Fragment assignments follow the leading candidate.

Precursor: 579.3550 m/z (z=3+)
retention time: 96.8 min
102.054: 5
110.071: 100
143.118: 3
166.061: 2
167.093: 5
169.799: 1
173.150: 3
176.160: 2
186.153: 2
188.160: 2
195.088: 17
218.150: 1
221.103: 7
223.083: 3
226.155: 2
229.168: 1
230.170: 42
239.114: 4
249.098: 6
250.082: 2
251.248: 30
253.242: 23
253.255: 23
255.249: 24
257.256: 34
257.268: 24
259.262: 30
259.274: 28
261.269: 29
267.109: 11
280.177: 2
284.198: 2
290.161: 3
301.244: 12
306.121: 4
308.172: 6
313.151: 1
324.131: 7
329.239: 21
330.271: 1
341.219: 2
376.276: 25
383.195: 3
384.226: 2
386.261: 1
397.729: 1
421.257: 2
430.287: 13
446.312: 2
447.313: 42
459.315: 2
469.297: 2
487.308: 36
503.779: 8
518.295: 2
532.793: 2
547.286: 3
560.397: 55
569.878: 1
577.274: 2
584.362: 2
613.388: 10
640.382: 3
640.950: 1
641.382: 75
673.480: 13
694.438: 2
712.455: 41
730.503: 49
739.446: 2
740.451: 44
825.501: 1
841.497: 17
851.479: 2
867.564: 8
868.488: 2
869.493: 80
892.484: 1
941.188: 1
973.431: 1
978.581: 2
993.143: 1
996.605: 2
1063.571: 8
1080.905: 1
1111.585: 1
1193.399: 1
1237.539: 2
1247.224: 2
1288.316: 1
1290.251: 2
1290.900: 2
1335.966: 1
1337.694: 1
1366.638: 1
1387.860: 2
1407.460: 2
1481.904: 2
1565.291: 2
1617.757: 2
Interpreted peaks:
ion	m/z
imm. E	102.054
imm. H	110.071
int HG-CO	167.093
int HG	195.088
cleaved tag	230.170
int EH-CO	239.114
int EH-H2O	249.098
int EH	267.109
int GIL	284.198
a1	301.244
int EHG-H2O	306.121
int HGI	308.172
int TGPG	313.151
int EHG	324.131
b1	329.239
y1	376.276
int PGVE	383.195
int HGIL	421.257
b2	430.287
y2	447.313
a3	459.315
b3-H2O	469.297
b3	487.308
b8^2	503.779
y3	560.397
int PGVEHG	577.274
b4	584.362
a5	613.388
b5	641.382
y4	673.480
a6	712.455
y5	730.503
b6	740.451
a7	841.497
b7-H2O	851.479
y6	867.564
b7	869.493
y7	996.605
b9	1063.571
Proposed sequence: [TMT6plex]-VTGPGVEHGILAK[TMT6plex] [99%]
Chemical formula: C73[13C]8H136N18[15N]2O21 | Monoisotopic mass: 1735.0398 Da | Mass error: +1.9 ppm | Intensity explained: 70% | Cleavages seen: 12 of 12 | Neutral mass: 1735.043 Da | Order not shown by the fragments: none

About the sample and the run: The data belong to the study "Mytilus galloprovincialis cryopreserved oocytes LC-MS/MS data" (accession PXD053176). Organism: Mytilus galloprovincialis. Conditions of this sample: material: oocytes; multiplexed conditions: seawater control, DMSO 1.5 M, ethylene glycol 1.5 M, each cryoprotectant with flash freezing or monitored slow freezing; fraction: 6. Digestion: trypsin. Mass spectrometer: LTQ Orbitrap Elite.